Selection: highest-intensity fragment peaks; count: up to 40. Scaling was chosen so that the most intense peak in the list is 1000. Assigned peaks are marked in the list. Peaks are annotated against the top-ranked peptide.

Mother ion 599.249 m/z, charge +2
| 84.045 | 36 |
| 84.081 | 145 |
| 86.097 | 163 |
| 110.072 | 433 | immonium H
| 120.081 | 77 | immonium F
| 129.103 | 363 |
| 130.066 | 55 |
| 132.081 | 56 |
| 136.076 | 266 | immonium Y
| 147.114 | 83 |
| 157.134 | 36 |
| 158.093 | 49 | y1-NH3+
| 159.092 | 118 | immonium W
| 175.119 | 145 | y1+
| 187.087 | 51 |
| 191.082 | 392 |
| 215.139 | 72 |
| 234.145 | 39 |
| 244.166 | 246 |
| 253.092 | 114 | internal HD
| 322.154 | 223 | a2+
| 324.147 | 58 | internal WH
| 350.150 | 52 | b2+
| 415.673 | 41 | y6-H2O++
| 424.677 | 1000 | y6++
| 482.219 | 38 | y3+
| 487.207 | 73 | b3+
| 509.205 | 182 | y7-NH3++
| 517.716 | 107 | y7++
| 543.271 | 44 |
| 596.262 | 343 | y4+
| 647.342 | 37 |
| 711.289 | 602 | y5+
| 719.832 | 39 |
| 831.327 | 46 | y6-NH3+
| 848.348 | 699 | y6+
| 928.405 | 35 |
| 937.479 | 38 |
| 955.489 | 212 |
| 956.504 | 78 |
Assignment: YWHDNC(cam)FR
Chance of being right: 99%
Molecular formula: C54H68N16O14S
Monoisotopic mass: 1196.4822 Da
Share of listed intensity explained: 68%
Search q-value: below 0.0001
Species: Mus musculus
Neutral mass: 1196.483 Da

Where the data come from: Sample organism: Mus musculus. The study examines brain proteome changes in a creatine transporter (Slc6a8) knockout mouse model of creatine transporter deficiency and the effect of intranasal dodecyl creatine ester treatment. Label-free proteomics was done on cortex, hippocampus, cerebellum, brain stem and muscle from wild-type, vehicle-treated knockout and treated knockout mice (8 per group). This run set holds vehicle-treated knockout and wild-type mice. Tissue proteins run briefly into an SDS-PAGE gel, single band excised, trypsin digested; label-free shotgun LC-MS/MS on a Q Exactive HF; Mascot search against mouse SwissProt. Peptides were generated by digestion with trypsin. The measurements used Q Exactive HF as the mass spectrometer and HCD for fragmentation.